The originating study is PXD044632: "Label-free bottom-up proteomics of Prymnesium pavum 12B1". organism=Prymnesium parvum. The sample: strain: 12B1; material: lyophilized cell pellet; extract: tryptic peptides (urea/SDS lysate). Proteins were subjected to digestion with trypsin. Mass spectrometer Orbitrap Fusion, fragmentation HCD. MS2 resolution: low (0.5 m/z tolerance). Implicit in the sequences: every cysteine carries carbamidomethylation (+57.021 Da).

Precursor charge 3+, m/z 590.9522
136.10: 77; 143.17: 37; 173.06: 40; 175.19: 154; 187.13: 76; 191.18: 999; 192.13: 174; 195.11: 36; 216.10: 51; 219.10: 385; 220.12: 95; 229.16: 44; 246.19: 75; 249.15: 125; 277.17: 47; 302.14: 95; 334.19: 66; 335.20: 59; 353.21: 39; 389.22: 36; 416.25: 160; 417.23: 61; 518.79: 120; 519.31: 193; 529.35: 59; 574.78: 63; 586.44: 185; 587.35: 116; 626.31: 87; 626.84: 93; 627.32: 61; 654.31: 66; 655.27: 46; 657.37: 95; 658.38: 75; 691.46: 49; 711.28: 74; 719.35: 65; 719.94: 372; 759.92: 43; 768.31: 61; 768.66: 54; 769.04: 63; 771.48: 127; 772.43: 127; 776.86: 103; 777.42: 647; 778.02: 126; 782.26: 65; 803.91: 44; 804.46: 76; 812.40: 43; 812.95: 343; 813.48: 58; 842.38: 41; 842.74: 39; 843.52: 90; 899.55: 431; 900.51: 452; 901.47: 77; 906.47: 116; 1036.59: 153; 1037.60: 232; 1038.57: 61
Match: FADGESQHGANAGLGIAR
Confidence: very strong, 99%
Also possible: none close
Mods: none | Theoretical neutral mass: 1769.8445 Da | Precursor mass error: -5.5 ppm | Share of listed intensity explained: 40% | Cleavages seen: 13 of 17 | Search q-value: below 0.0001 | Protein: Plant heme peroxidase family profile domain-containing protein (AB1Y20_001053, A0AB34K9R8) | Protein's organism: Prymnesium parvum | Neutral mass: 1769.835 Da | Residues whose order the peaks leave open: G4-E5, S6-Q7, G9-A10, G15-I16
Annotated peaks:
| m/z | ion |
|---|---|
| 175.19 | y1 |
| 191.18 | a2 |
| 219.10 | b2 |
| 229.16 | y2-NH3 |
| 246.19 | y2 |
| 334.19 | b3 |
| 416.25 | y4 |
| 417.23 | y4 isotope |
| 518.79 | y11²⁺ |
| 529.35 | y5 |
| 586.44 | y6 |
| 626.31 | y13²⁺ |
| 657.37 | y7 |
| 719.35 | y15²⁺ |
| 771.48 | y8 |
| 776.86 | y16²⁺ |
| 812.40 | y17²⁺ |
| 899.55 | y10 |
| 1036.59 | y11 |